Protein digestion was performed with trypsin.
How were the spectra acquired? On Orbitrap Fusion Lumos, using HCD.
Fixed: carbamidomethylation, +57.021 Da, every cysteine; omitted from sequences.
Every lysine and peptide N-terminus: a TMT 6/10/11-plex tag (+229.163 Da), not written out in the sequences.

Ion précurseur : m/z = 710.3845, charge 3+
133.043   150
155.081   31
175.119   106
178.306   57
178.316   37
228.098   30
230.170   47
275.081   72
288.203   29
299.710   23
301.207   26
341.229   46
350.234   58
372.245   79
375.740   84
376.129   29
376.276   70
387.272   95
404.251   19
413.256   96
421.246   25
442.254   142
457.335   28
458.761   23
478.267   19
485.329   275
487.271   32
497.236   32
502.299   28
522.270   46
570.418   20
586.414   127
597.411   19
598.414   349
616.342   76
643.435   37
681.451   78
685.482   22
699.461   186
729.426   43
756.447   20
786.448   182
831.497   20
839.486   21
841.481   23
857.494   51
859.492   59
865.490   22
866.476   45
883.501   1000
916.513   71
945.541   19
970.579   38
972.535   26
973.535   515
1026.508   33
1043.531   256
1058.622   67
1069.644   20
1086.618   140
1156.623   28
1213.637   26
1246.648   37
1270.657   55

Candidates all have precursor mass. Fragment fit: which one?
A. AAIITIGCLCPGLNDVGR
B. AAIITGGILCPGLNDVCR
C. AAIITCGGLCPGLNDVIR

AAIITCGGLCPGLNDVIR, candidate C.

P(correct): 99%
Assignments: 133.04: imm C(cam) | 155.08: int(PG) | 175.12: y1 | 230.17: cleaved tag | 275.08: int(CGG) | 288.20: y2 | 301.21: b1 | 372.25: b2 | 376.13: int(TCGG) | 387.27: y3 | 442.25: y8^2+ | 457.34: a3 | 485.33: b3 | 497.24: int(PGLND) | 502.30: y4 | 522.27: y9^2+ | 570.42: a4 | 598.41: b4 | 616.34: y5 | 681.45: b5-H2O | 699.46: b5 | 729.43: y6 | 786.45: y7 | 831.50: a6 | 841.48: b6-H2O | 859.49: b6 | 865.49: y8-H2O | 866.48: y8-NH3 | 883.50: y8 | 916.51: b7 | 945.54: a8 | 973.54: b8 | 1026.51: y9-NH3 | 1043.53: y9 | 1058.62: a9 | 1086.62: b9 | 1156.62: y10 | 1213.64: y11 | 1246.65: b10 | 1270.66: y12